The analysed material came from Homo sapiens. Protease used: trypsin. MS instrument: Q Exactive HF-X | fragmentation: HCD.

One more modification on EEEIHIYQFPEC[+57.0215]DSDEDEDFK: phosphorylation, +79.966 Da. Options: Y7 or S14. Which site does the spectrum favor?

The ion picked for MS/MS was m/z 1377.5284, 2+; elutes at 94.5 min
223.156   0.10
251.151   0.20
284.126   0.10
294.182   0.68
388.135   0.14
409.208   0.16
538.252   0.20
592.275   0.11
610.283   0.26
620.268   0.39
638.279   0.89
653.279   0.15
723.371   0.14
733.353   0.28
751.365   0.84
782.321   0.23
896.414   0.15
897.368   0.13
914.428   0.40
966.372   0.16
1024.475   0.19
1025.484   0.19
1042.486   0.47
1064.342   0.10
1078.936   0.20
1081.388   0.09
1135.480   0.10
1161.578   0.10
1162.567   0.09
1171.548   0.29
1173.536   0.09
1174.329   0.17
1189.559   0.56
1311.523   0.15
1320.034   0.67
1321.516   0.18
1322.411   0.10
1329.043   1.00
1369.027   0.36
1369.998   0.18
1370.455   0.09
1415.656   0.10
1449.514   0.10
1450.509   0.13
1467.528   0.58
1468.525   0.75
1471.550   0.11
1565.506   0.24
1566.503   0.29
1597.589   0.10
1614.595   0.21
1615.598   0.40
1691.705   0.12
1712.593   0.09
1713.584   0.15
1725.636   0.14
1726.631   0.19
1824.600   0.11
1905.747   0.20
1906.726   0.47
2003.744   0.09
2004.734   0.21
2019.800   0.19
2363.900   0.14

Judged by b7 at 914.428, b8 at 1042.486 and b9 at 1189.559, the fit is to S14 and not to Y7. The modification is assigned to S14: EEEIHIYQFPEC[+57.0215]DS[+79.9663]DEDEDFK.

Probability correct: 0.99
Assigned peaks:
b5	638.28
b6	751.37
y12-H3PO4 13C	1468.53
y2	294.18
y12-H3PO4	1467.53
b9	1189.56
b8	1042.49
b7	914.43
y13-H3PO4 13C	1615.60
b5-H2O	620.27
prec-NH3²⁺	1369.03
b9-H2O	1171.55
y12 13C	1566.50
b6-H2O	733.35
a5	610.28
y12	1565.51
y6	782.32
y13-H3PO4	1614.60
y4	538.25
internal-IH	251.15
b8-H2O 13C	1025.48
b8-H2O	1024.48
y3	409.21
y8-H3PO4	966.37
b7-H2O	896.41
y5	653.28
b3	388.14
a6	723.37
y8	1064.34
b11	1415.66
internal-IH-CO	223.16